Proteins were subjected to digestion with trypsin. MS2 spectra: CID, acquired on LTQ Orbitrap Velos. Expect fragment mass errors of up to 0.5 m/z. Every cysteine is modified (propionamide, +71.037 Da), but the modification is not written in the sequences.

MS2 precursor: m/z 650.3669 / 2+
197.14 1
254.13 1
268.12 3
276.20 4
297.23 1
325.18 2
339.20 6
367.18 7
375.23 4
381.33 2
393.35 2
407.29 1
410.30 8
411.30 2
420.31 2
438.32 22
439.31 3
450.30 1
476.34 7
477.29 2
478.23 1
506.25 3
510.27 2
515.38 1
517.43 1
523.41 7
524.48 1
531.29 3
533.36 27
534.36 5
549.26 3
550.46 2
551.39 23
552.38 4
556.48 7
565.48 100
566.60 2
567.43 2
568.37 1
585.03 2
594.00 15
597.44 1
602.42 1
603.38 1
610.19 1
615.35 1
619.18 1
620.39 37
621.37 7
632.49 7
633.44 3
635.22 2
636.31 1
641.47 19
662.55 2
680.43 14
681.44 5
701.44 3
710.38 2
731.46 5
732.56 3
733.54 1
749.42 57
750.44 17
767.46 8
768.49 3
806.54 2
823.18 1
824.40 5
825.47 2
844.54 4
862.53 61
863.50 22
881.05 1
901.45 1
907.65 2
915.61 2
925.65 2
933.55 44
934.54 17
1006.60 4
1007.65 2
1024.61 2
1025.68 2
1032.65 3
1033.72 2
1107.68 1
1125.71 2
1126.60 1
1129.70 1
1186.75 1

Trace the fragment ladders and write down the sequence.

Taking the precursor at m/z 650.3669 with its charge of 2+, we get a neutral mass of 1298.719 Da.

The y ions, taken from the C-terminus, build up from water plus a proton (19.018):
y2 276.20: +257.18 = a gap that may be A + W, or E + K/Q, or R + T (this step gives no order)
y3 375.23: +99.03 = V
y4 476.34: +101.11 = T
y5 533.36: +57.02 = G
y6 620.39: +87.03 = S
y7 749.42: +129.03 = E
y8 862.53: +113.11 = L/I
y9 933.55: +71.02 = A
y10 1032.65: +99.10 = V
Remainder from the last y ion to MH+: 267.08 = an unassigned stretch

With a proton (1.007) as the starting point, the b ladder from the N-terminus reads:
b 268.12: +267.11 = an unassigned stretch
b 367.18: +99.06 = V
b 438.32: +71.14 = A
b 551.39: +113.07 = L/I
b 680.43: +129.04 = E
b 767.46: +87.03 = S
b 824.40: +56.94 = G
b 1125.71: +301.31 = a gap that may be D + W (this step gives no order)
The whole peptide (MH+ - H2O) lies 156.01 above the last b ion, matching R

Between the cleavages of b 1125.71 and y 276.20, by the precursor mass: 101.18 = T

Together the steps give [267.11 Da]VALESGTVTR, with each open stretch written as its mass. Any L could be I.

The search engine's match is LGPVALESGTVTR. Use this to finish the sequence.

LGP accounts for the 267.11 gap (calc. 267.158).
The whole peptide comes to 1298.719 Da, against 1298.719 measured.

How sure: almost certain
Matched peaks:
268.12: b_3
276.20: y_2
339.20: a_4
367.18: b_4
375.23: y_3
410.30: a_5
438.32: b_5
439.31: b_5 isotope
476.34: y_4
477.29: y_4 isotope
523.41: a_6
533.36: y_5
534.36: y_5 isotope
551.39: b_6
552.38: b_6 isotope
565.48: y_11++
594.00: y_12++
620.39: y_6
621.37: y_6 isotope
641.47: precursor-H2O++
680.43: b_7
681.44: b_7 isotope
731.46: y_7-H2O
732.56: y_7-H2O isotope
749.42: y_7
750.44: y_7 isotope
767.46: b_8
768.49: b_8 isotope
824.40: b_9
825.47: b_9 isotope
844.54: y_8-H2O
862.53: y_8
863.50: y_8 isotope
907.65: b_10-H2O
933.55: y_9
934.54: y_9 isotope
1006.60: b_11-H2O
1007.65: b_11-H2O isotope
1032.65: y_10
1033.72: y_10 isotope
1125.71: b_12
1126.60: b_12 isotope